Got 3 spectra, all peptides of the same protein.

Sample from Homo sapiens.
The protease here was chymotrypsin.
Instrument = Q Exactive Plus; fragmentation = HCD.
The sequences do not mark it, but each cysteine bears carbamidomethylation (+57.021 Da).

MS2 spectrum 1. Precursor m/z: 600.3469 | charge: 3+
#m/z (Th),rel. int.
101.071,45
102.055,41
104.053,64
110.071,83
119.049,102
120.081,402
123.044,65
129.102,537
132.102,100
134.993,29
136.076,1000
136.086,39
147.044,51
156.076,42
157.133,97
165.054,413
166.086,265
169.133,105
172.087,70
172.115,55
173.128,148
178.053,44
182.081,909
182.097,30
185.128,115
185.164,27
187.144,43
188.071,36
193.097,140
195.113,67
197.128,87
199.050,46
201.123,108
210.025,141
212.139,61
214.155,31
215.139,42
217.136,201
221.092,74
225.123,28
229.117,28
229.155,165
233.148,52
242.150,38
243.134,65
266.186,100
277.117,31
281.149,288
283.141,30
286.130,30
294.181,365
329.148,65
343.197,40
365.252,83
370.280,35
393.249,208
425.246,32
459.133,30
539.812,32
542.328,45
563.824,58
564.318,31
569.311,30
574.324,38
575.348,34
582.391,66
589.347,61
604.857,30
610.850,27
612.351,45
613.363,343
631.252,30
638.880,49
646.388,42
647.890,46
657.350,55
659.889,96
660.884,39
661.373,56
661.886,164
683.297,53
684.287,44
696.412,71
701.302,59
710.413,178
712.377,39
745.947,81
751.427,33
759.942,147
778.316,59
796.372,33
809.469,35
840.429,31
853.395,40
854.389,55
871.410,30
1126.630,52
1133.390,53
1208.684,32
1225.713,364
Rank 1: SLKNVDKVLEVPPVVY
ID confidence: confident, 99%
Interpreted peaks: 102.055 (immonium E); 136.076 (immonium Y); 173.128 (a2); 182.081 (y1); 201.123 (b2); 281.149 (y2); 294.181 (int(VPP)); 343.197 (int(VDK)); 393.249 (int(VPPV)); 425.246 (b4-H2O); 542.328 (b5); 563.824 (b10++); 574.324 (y5); 613.363 (b11++); 657.350 (b6); 661.886 (b12++); 710.413 (b13++); 751.427 (b14-NH3++); 759.942 (b14++); 1126.630 (b10); 1208.684 (b11-NH3); 1225.713 (b11)

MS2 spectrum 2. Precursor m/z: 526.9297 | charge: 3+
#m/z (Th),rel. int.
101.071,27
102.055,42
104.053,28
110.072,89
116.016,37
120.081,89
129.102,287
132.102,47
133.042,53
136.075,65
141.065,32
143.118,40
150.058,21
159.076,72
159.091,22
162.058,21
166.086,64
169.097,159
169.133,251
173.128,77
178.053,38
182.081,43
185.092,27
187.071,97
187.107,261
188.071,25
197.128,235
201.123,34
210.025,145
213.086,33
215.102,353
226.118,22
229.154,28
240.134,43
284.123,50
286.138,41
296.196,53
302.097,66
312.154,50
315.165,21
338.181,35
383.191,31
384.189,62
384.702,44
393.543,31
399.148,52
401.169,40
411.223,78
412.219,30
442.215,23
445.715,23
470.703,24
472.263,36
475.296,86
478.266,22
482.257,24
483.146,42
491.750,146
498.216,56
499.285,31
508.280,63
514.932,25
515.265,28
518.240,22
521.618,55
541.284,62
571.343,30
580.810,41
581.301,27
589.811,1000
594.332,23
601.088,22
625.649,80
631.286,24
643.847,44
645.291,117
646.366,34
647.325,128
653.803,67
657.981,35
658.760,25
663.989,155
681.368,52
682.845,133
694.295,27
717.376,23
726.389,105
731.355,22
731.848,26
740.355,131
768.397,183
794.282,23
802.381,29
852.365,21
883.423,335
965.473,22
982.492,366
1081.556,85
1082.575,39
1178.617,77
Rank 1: VDADPVVDSSQKRY
ID confidence: confident, 99%
Interpreted peaks: 101.071 (immonium Q); 136.075 (immonium Y); 159.076 (int(DA-CO)); 169.133 (int(PV-CO)); 182.081 (y1); 185.092 (int(DP-CO)); 187.071 (int(DA)); 187.107 (a2); 197.128 (int(PV)); 213.086 (int(DP)); 215.102 (b2); 284.123 (int(ADP)); 286.138 (b3); 296.196 (int(PVV)); 302.097 (int(DAD)); 312.154 (int(DPV)); 338.181 (y2); 383.191 (int(ADPV)); 384.702 (y6++); 399.148 (int(DADP)); 401.169 (b4); 411.223 (int(DPVV)); 442.215 (y7++); 491.750 (y8++); 498.216 (b5); 541.284 (y9++); 580.810 (y10-H2O++); 581.301 (y10-NH3++); 589.811 (y10++); 594.332 (y4); 647.325 (y11++); 681.368 (y5); 682.845 (y12++); 731.355 (y13-H2O++); 731.848 (y13-NH3++); 740.355 (y13++); 768.397 (y6); 883.423 (y7); 965.473 (y8-NH3); 982.492 (y8); 1081.556 (y9); 1178.617 (y10)

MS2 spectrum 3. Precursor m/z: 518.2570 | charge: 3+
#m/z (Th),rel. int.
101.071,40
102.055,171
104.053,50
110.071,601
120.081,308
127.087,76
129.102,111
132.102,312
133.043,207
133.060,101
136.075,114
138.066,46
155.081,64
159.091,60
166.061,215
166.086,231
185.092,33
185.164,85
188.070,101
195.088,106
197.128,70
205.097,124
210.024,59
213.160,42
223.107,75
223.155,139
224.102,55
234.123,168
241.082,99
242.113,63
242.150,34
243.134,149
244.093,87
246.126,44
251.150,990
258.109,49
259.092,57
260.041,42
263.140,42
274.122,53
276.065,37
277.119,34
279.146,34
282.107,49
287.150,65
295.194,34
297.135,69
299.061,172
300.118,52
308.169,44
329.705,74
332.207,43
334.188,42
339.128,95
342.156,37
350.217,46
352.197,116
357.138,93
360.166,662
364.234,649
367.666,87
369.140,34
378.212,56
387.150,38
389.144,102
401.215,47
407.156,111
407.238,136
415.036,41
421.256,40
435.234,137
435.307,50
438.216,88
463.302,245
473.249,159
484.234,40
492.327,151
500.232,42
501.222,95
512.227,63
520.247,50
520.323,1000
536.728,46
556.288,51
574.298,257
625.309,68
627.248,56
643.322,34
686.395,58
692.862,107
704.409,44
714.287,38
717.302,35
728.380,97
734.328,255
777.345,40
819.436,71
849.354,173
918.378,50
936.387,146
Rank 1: IHLVGPSDCTLHGF
ID confidence: confident, 99%
Interpreted peaks: 110.071 (immonium H); 120.081 (immonium F); 127.087 (int(GP-CO)); 133.043 (immonium C(cam)); 155.081 (int(GP)); 166.086 (y1); 185.092 (int(PS)); 185.164 (int(LV-CO)); 195.088 (int(HG)); 205.097 (y2-H2O); 213.160 (int(LV)); 223.107 (y2); 223.155 (a2); 224.102 (int(GPS-H2O)); 242.113 (int(GPS)); 251.150 (b2); 276.065 (int(DC)); 282.107 (int(PSD-H2O)); 300.118 (int(PSD)); 308.169 (int(LHG)); 334.188 (int(TLH-H2O)); 342.156 (y3-H2O); 350.217 (int(HLV)); 352.197 (int(TLH)); 357.138 (int(GPSD)); 360.166 (y3); 364.234 (b3); 367.666 (y6++); 401.215 (b8-H2O++); 407.238 (int(HLVG)); 435.307 (a4); 463.302 (b4); 473.249 (y4); 492.327 (a5); 512.227 (int(CTLH)); 520.323 (b5); 536.728 (y10-H2O++); 556.288 (y5-H2O); 574.298 (y5); 686.395 (b7-H2O); 704.409 (b7); 734.328 (y6); 819.436 (b8); 849.354 (y7); 918.378 (y8-H2O); 936.387 (y8)

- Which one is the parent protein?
  Cytosolic acyl coenzyme A thioester hydrolase (ACOT7, O00154).

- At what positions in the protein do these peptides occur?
  SLKNVDKVLEVPPVVY (166-181), IHLVGPSDCTLHGF (231-244), VDADPVVDSSQKRY (310-323).

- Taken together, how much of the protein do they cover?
  12% coverage, from 44 of 380 residues.